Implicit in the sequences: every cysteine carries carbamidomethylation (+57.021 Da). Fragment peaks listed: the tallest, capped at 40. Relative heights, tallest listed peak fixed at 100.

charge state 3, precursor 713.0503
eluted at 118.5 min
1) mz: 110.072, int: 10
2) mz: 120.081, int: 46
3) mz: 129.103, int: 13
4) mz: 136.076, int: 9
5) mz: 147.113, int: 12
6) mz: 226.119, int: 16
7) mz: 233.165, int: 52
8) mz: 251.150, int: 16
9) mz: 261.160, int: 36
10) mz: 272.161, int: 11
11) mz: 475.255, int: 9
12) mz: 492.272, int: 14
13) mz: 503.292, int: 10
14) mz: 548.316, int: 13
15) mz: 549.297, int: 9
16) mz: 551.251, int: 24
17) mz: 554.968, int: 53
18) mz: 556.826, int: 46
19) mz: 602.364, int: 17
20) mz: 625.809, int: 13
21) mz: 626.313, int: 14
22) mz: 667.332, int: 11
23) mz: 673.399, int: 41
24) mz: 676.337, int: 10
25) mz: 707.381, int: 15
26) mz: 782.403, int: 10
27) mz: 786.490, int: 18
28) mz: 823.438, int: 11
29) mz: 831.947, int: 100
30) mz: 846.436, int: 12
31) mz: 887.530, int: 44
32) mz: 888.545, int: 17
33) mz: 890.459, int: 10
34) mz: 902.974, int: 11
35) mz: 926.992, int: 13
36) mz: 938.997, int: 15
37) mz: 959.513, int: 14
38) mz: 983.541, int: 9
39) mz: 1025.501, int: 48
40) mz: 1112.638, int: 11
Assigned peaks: y4+ 503.292 | y5+ +V 602.364 | y6+ +A 673.399 | y7+ +I 786.490 | y8+ +T 887.530 | y10+ +PQ 1112.638 | y10++ 556.826 | y14++ 831.947 | y16++ +VD 938.997 | b2+ +FL 261.160 | b4+ +VD 475.255 | b8+ 1025.501 | b10++ +PQ 625.809 | b11++ +T 676.337 | y10-NH3++ 548.316 | y14-NH3++ 823.438 | b11-H2O++ 667.332 | a2+ 233.165 | prec-NH3+++ 707.381 | int PQ 226.119 | int PRCH 551.251 | Imm-H 110.072 | Imm-F 120.081 | b10++ isotope 626.313
Assignment: FLVDPRCHPQTIAVVQTR
Match confidence: 90%
Modified residues: only the fixed ones | Precursor mass error: +1.3 ppm | Explained intensity: 73% | Cleavages seen: 8 of 17 | From protein: Glycine dehydrogenase (decarboxylating), mitochondrial (GLDC, P23378) | Residues: 219-236 | Protein's organism: Homo sapiens | Neutral mass: 2136.129 Da | Residues the ladder does not order: F1-L2, V3-D4, P5-H8, P9-Q10, V15-R18

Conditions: In terms of species, the sample is from Homo sapiens. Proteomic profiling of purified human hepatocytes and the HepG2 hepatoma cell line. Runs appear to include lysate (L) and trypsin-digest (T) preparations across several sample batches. The enzyme used for digestion was trypsin. Fragmentation: HCD.